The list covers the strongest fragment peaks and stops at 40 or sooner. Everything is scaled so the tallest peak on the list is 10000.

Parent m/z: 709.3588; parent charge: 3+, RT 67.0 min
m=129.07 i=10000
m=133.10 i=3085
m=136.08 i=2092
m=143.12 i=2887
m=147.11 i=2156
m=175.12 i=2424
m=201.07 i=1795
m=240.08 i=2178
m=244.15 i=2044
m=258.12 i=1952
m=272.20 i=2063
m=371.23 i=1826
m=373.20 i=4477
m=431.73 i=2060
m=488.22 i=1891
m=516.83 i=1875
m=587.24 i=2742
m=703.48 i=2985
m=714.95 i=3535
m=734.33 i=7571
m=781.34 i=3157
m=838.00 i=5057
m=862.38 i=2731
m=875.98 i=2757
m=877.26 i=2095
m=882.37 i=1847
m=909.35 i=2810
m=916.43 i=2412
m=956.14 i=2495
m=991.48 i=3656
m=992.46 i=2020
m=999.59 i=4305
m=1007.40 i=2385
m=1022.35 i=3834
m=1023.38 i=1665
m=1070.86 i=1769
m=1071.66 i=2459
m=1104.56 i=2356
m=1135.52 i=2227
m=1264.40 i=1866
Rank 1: KSFNDDAMLIEKFVDTPR, near certain, 99%
Mods: none
Formula: C94H148N24O30S
Theoretical neutral mass: 2125.0514 Da
Precursor mass error: +1.5 ppm
Explained intensity: 52%
Cleavages seen: 13 of 17
Precursor neutral mass: 2125.055 Da
Labelled peaks:
175.12  y1
272.20  y2
373.20  y3
431.73  y7++
488.22  y4
587.24  y5
703.48  p-H2O+++
734.33  y6
862.38  y7
877.26  b15++
882.37  y15++
909.35  b8
956.14  y16++
991.48  y8
992.46  y8 iso1
999.59  y17++
1022.35  b9
1023.38  b9 iso1
1104.56  y9
1135.52  b10
1264.40  b11

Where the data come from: Proteins were proteolysed with trypsin. MS/MS on Orbitrap Fusion, fragmentation by HCD. Fragment tolerance: 0.5 m/z.